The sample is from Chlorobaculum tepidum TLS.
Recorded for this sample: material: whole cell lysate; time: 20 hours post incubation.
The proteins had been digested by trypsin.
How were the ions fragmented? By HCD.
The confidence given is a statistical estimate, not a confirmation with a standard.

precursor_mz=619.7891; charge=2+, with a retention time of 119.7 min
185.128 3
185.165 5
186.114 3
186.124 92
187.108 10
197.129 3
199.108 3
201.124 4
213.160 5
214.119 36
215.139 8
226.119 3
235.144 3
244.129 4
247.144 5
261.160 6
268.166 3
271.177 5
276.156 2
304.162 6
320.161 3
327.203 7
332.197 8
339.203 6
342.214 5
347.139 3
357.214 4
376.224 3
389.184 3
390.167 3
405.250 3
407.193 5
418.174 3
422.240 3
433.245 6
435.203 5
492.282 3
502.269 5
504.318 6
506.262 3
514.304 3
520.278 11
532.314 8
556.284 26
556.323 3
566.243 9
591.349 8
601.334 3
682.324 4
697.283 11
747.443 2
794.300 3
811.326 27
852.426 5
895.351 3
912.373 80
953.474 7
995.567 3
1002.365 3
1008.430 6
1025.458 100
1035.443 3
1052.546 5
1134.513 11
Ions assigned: 304.162 [y2]; 435.203 [y3]; 566.243 [y4]; 697.283 [y5]; 811.326 [y6]; 912.373 [y7]; 1025.458 [y8]; 214.119 [b2]; 327.203 [b3]; 418.174 [y3-NH3]; 794.300 [y6-NH3]; 895.351 [y7-NH3]; 1008.430 [y8-NH3]; 186.124 [a2]; 185.165 [int VI-CO]; 197.129 [int IT-H2O]; 213.160 [int VI]; 215.139 [int IT]; 347.139 [int TNM]
Potential peptides: {"NVITNMMMER": 0.99}
PTMs: none
Elemental formula: C49H87N15O16S3
Calculated mass: 1237.5617 Da
Error: +1.5 ppm
Backbone bonds with an ion: 7 of 9
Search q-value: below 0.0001
Observed mass: 1237.564 Da
Residues whose order the peaks leave open: N1-V2, E9-R10